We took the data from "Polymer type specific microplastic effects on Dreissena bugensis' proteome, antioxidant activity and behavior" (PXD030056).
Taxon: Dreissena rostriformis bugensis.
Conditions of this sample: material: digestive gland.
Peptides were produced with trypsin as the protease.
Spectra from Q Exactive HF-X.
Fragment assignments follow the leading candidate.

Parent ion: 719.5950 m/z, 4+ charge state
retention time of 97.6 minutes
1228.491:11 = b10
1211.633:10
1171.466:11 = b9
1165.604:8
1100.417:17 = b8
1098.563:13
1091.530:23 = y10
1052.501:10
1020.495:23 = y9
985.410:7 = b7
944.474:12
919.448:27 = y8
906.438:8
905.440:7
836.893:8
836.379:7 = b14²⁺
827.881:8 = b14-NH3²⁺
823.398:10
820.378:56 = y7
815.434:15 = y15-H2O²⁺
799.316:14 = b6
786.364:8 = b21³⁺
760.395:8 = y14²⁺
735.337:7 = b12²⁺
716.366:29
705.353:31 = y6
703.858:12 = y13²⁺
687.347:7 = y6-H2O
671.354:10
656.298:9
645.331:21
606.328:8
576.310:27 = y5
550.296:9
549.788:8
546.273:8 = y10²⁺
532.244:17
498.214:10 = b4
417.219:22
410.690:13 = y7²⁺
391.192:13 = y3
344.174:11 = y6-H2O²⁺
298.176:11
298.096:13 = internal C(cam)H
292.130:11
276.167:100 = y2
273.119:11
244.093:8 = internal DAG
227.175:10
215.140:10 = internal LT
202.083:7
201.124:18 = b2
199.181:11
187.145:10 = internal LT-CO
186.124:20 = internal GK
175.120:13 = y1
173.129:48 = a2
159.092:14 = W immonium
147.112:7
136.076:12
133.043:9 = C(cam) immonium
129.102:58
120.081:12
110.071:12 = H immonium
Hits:
* SIC(cam)HWDWDAGKLTTIATVDEGKDTR	0.99
PTMs: carbamidomethylation on C3
Error: -3.4 ppm
Cleavages seen: 20 of 24
Measured neutral mass: 2874.351 Da